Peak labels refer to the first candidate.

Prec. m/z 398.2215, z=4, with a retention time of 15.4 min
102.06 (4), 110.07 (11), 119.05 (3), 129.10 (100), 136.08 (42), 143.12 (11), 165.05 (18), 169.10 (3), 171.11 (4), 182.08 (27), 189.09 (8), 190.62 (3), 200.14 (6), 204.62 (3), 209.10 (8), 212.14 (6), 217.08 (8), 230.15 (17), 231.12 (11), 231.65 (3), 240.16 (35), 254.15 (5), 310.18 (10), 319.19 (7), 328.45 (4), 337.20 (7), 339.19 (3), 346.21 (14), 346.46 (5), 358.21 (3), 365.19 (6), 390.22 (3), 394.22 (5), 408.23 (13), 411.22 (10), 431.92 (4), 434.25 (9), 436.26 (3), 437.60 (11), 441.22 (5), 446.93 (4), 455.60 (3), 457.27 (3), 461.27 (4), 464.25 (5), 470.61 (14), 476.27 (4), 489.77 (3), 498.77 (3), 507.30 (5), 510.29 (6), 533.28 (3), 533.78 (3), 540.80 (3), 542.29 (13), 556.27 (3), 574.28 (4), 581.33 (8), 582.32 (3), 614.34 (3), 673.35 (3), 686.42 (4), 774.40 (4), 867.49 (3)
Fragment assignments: immonium E = 102.06, immonium H = 110.07, immonium Y = 136.08, AV-CO internal = 143.12, b3²⁺ = 169.10, AV internal = 171.11, y1 = 182.08, SE-CO internal = 189.09, b2 = 200.14, b4²⁺ = 204.62, HA internal = 209.10, TK-H2O internal = 212.14, SE internal = 217.08, TK internal = 230.15, b5²⁺ = 254.15, y2 = 310.18, b3-H2O = 319.19, b3 = 337.20, y6-H2O²⁺ = 346.21, GTKA internal = 358.21, b4-H2O = 390.22, b4 = 408.23, y3 = 411.22, y8²⁺ = 434.25, KHAV internal = 436.26, b9²⁺ = 441.22, y13³⁺ = 464.25, y9-H2O²⁺ = 489.77, y9²⁺ = 498.77, b5 = 507.30, y4 = 510.29, y10-H2O²⁺ = 533.28, y10-NH3²⁺ = 533.78, b11²⁺ = 540.80, y10²⁺ = 542.29, y5 = 581.33, y8 = 867.49
Best match: AKHAVSEGTKAVTKY
Confidence: confident, 99%
Other candidates: none
Modified residues: none
Molecular formula: C70H116N20O22
Calculated monoisotopic mass: 1588.8573 Da
Precursor mass error: -0.3 ppm
Cleavages seen: 12 of 14
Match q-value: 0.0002
Observed mass: 1588.857 Da

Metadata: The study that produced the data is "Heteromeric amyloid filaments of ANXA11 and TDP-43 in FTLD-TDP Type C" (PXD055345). Sample source (organism): Homo sapiens. Conditions of this sample: material: prefrontal cortex, sarkosyl-insoluble filament extract; clinical group: FTLD-TDP type C; extract: sarkosyl-insoluble, chymotrypsin digest; fraction: 4. Digested with chymotrypsin. Spectra were acquired by HCD fragmentation; the instrument was Q Exactive Plus.